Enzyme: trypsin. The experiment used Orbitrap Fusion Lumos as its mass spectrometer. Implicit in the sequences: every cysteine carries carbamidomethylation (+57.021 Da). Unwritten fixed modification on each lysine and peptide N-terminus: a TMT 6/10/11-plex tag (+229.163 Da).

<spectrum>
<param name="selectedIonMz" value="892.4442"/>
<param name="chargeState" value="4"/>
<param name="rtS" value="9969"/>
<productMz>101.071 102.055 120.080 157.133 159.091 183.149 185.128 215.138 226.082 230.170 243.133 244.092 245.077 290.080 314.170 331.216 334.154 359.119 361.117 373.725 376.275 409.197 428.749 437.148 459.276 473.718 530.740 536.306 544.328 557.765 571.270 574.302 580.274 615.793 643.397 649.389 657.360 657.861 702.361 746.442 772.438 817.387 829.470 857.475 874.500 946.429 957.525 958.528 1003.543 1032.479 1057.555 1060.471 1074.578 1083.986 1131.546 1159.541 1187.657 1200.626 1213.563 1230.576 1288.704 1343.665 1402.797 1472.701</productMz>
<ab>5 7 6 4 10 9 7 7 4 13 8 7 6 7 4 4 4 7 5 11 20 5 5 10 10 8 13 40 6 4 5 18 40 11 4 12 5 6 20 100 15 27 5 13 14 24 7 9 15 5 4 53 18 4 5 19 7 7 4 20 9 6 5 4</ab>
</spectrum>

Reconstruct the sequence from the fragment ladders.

With m/z 892.4442 and charge 4+, the precursor has a neutral mass of 3565.748 Da.

Series: y; read from: C-terminus; start: water plus a proton (19.018):
y1 376.275: +357.257 = K(+229.16)
y2 536.306: +160.031 = C(+57.02)
y3 649.389: +113.083 = L/I
y4 746.442: +97.053 = P
y5 874.500: +128.058 = Q
y6 1003.543: +129.043 = E
y7 1074.578: +71.035 = A
y8 1187.657: +113.079 = L/I
y9 1288.704: +101.047 = T
Gap from the last y ion to MH+: 2278.05 = an open gap

The b-ion series, read from the N-terminus, with a start of 1.007 (one proton):
b1 331.216: +330.209 = T with the terminal +229.16
b2 459.276: +128.060 = Q
b3 574.302: +115.026 = D
b4 702.361: +128.059 = Q
b5 817.387: +115.026 = D
b6 946.429: +129.042 = E
b7 1060.471: +114.042 = N
b8 1159.541: +99.070 = V
b9 1230.576: +71.035 = A
b10 1343.665: +113.089 = L/I
b11 1472.701: +129.036 = E

From b 1472.701, y 1288.704 and the neutral mass: 806.36 = an open gap

Result: TQDQDENVALE[gap 806.36]TLAEQPLCK, incomplete where a mass is shown. L is written for L/I.

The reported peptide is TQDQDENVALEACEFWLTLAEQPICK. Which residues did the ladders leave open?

806.36 Da is AC[Carbamidomethyl]EFWL, whose residues add up to 806.342.
Calculated mass 3565.747 Da; observed 3565.748 Da.

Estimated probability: 99%
Ion assignments: y(1) = 376.28; y(2) = 536.31; y(3) = 649.39; y(4) = 746.44; y(4)++ = 373.73; y(5) = 874.50; y(6) = 1003.54; y(7) = 1074.58; y(8) = 1187.66; y(9) = 1288.70; b(1) = 331.22; b(2) = 459.28; b(3) = 574.30; b(4) = 702.36; b(5) = 817.39; b(6) = 946.43; b(7) = 1060.47; b(8) = 1159.54; b(9) = 1230.58; b(10) = 1343.67; b(11) = 1472.70; y(5)-NH3 = 857.48; y(7)-NH3 = 1057.56; a(7) = 1032.48; a(8) = 1131.55; int AL-CO = 157.13; int AL = 185.13; int LT = 215.14; int LE = 243.13; int QD = 244.09; int DE = 245.08; int CE = 290.08; int ALE = 314.17; int FW = 334.15; int DQD = 359.12; int EAC = 361.12; int CEF = 437.15; Imm-Q = 101.07; Imm-E = 102.06; Imm-F = 120.08; Imm-W = 159.09; cleaved tag = 230.17